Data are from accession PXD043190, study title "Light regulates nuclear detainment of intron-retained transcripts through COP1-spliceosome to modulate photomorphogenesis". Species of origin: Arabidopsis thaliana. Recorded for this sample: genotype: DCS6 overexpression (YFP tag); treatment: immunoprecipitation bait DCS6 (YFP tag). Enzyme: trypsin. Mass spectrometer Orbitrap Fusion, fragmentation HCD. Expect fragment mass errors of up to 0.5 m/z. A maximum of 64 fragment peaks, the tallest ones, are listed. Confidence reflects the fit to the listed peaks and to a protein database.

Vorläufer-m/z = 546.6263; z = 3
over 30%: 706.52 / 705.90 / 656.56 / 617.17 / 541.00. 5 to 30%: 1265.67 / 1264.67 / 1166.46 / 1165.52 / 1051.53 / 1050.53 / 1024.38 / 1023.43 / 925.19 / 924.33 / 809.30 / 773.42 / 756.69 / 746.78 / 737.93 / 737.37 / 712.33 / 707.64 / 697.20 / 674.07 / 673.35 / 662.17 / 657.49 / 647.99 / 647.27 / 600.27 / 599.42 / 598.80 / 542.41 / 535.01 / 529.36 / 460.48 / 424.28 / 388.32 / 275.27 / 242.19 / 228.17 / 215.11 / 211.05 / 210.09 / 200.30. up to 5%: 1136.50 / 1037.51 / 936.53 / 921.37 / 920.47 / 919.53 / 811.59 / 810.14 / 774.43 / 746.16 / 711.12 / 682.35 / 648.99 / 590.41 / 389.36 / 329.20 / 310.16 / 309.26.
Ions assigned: a(2) (200.30) | b(2)-H2O (210.09) | b(2) (228.17) | y(2) (275.27) | b(3)-H2O (309.26) | y(3) (388.32) | y(3) isotope (389.36) | b(4)-H2O (424.28) | y(7)++ (460.48) | parent-H2O+++ (541.00) | y(9)++ (598.80) | b(10)-H2O++ or b(10)-NH3++ (617.17) | y(10)++ (656.56) | b(11)++ (682.35) | y(11)-H2O++ or y(11)-NH3++ (697.20) | y(11)++ (705.90) | b(12)-H2O++ (737.37) | y(6) (756.69) | y(7) (919.53)
Match: QVVDNYYRPDLKK
Confidence in the match: 0.99
Molecular formula: C74H116N20O22
Monoisotopic mass: 1636.8573 Da
Bonds covered: 7 of 12
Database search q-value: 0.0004
Termini: one end was not made by the enzyme
Residues whose order the peaks leave open: Q1-V2, N5-Y6, R8-D10